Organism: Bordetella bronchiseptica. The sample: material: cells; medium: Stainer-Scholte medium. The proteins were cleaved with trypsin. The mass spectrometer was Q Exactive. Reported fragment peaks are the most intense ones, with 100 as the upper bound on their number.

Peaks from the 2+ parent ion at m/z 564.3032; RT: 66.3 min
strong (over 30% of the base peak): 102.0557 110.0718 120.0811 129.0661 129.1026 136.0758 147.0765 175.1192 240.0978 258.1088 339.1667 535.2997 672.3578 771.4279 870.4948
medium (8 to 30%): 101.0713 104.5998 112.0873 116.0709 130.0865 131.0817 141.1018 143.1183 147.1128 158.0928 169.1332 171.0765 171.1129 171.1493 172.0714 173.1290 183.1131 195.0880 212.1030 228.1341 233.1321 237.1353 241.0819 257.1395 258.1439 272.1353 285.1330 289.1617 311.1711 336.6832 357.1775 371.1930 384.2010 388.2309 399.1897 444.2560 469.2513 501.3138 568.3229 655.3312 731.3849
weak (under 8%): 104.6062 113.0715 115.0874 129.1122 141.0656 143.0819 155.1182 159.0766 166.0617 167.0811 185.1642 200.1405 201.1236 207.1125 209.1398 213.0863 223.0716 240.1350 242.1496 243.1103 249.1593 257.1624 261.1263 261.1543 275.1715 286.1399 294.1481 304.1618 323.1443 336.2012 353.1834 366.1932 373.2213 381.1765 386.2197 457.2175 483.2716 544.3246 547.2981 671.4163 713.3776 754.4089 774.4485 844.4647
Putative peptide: EQVVHFVNR (prob. 99%)
PTMs: none
Precursor mass error: +3.1 ppm
Matched intensity: 55%
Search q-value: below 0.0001
Protein match: PF12447 family protein (L490_4310, A0ABR4RJ94)
Protein positions: 994-1002
Taxon: Bordetella bronchiseptica
Measured neutral mass: 1126.592 Da
Residues the ladder does not order: E1-Q2
Peak assignments:
Q immonium 101.0713
a1 102.0557
H immonium 110.0718
R-17 immonium 112.0873
F immonium 120.0811
R immonium 129.1122
y1-17 158.0928
y1 175.1192
internal QV-28 200.1405
internal VH-28 209.1398
internal QV 228.1341
internal VH 237.1353
b2-18 240.0978
b2-17 241.0819
internal HF-28 257.1395
b2 258.1088
y2-17 272.1353
internal HF 285.1330
y2 289.1617
internal VVH 336.2012
y5(2+) 336.6832
b3-18 339.1667
b3 357.1775
internal VHF 384.2010
y6(2+) 386.2197
y3 388.2309
internal VVHF 483.2716
y4 535.2997
y5-17 655.3312
y5 672.3578
y6 771.4279
y7 870.4948